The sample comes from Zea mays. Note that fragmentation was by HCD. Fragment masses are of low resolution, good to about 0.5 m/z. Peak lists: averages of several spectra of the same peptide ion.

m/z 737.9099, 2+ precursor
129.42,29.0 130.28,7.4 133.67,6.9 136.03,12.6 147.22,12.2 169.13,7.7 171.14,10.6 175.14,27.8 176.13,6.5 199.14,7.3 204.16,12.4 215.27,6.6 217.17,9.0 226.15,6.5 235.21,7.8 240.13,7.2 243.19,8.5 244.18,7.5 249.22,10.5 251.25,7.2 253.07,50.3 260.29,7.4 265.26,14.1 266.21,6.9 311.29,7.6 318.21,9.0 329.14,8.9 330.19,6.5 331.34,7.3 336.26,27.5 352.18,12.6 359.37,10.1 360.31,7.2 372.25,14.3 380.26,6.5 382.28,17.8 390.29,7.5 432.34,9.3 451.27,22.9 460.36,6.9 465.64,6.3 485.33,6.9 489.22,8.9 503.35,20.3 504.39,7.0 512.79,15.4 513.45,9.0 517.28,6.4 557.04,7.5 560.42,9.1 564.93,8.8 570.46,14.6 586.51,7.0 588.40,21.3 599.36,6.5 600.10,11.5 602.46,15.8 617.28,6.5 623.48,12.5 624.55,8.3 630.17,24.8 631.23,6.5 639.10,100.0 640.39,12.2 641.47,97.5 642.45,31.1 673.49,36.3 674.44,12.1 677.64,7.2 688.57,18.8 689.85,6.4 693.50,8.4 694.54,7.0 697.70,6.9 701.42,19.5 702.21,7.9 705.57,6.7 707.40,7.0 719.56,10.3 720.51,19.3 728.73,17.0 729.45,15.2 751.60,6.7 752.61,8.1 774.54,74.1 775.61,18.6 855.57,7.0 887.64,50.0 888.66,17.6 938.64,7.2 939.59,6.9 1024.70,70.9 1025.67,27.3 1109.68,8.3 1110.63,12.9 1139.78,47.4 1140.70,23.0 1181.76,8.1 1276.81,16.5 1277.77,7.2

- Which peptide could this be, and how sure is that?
  VVHDHLTAVASAVR [very high, 99%]

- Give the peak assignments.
  171.14: a2
175.14: y1
199.14: b2
318.21: b3-H2O
336.26: b3
432.34: y4
451.27: b4
485.33: y5-H2O
503.35: y5
504.39: y5 isotope
560.42: a5
570.46: b5-H2O or y11 2+
588.40: b5
602.46: y6
639.10: y12 2+
673.49: y7
674.44: y7 isotope
688.57: y13 2+
701.42: b6
774.54: y8
775.61: y8 isotope
855.57: b8-H2O
887.64: y9
888.66: y9 isotope
1024.70: y10
1139.78: y11
1140.70: y11 isotope
1276.81: y12
1277.77: y12 isotope

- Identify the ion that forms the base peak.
  Ion: y12 2+. m/z: 639.10. Corresponds to the last 12 residues (HDHLTAVASAVR), charge 2+.

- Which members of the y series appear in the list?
  y1, y4, y5, y6, y7, y8, y9, y10, y11, y12 and y13.

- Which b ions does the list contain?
  b2, b3, b4, b5 and b6.